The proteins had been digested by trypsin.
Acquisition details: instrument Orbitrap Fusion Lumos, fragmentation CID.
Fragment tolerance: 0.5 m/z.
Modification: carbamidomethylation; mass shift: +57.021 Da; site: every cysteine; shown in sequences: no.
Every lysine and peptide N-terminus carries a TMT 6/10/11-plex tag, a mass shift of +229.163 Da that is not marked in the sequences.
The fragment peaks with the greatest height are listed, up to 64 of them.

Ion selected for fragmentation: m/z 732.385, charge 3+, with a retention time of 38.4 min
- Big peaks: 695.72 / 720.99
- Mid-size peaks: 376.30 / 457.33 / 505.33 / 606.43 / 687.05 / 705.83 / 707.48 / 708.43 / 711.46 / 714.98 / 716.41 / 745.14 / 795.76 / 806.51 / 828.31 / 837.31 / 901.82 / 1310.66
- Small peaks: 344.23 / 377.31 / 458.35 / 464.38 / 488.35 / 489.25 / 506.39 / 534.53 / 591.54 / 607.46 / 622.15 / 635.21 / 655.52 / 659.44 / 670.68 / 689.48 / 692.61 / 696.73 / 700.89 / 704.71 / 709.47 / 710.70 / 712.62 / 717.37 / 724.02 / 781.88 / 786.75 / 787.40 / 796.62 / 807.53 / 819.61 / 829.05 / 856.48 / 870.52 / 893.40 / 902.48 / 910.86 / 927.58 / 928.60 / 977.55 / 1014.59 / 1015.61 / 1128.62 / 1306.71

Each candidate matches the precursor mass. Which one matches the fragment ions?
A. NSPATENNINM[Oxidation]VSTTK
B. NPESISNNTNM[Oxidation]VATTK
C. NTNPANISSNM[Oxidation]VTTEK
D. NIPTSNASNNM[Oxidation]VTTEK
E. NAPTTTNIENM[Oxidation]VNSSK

It's D: NIPTSNASNNM[Oxidation]VTTEK. The counts of b and y ions that match are 3 for A, 3 for B, 8 for C, 16 for D and 3 for E.

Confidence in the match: 0.99
Peak annotations:
b1: 344.23
y1: 376.30
y1 iso1: 377.31
b2: 457.33
b2 iso1: 458.35
y2-NH3: 488.35
y2: 505.33
y2 iso1: 506.39
y7^2: 534.53
y8^2: 591.54
y3: 606.43
y3 iso1: 607.46
b10^2: 622.15
y9^2: 635.21
b4: 655.52
y4-H2O: 689.48
b11^2: 695.72
y4: 707.48
b12^2: 745.14
b13^2: 795.76
y5: 806.51
y5 iso1: 807.53
b6: 856.48
b7: 927.58
b8: 1014.59
b9: 1128.62